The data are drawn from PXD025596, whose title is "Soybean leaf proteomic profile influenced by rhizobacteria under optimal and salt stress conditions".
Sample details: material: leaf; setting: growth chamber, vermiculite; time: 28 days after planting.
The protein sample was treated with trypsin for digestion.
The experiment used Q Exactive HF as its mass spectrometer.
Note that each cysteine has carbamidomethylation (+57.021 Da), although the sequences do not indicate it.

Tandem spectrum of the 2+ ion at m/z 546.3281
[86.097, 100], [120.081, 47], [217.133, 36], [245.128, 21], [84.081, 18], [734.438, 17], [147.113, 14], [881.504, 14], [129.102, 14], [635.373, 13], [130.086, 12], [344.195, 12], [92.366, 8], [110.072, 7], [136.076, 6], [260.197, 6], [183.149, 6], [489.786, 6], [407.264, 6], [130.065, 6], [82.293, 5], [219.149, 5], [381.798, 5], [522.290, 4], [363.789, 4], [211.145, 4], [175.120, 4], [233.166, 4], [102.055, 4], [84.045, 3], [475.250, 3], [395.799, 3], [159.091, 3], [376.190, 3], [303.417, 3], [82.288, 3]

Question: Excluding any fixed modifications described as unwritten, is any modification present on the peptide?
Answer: Negative.

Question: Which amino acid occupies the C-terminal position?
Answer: Lysine (K).

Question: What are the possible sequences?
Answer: IPFVLDFLK - 99%

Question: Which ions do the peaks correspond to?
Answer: imm(K-NH3) at 84.08, imm(L/I) at 86.10, imm(F) at 120.08, y1-H2O at 129.10, y1-NH3 at 130.09, y1 at 147.11, a2 at 183.15, b2 at 211.15, internal-PF-CO at 217.13, internal-PF at 245.13, y2 at 260.20, internal-PFV at 344.20, y3 at 407.26, y8++ at 489.79, y4 at 522.29, y5 at 635.37, y6 at 734.44, y7 at 881.50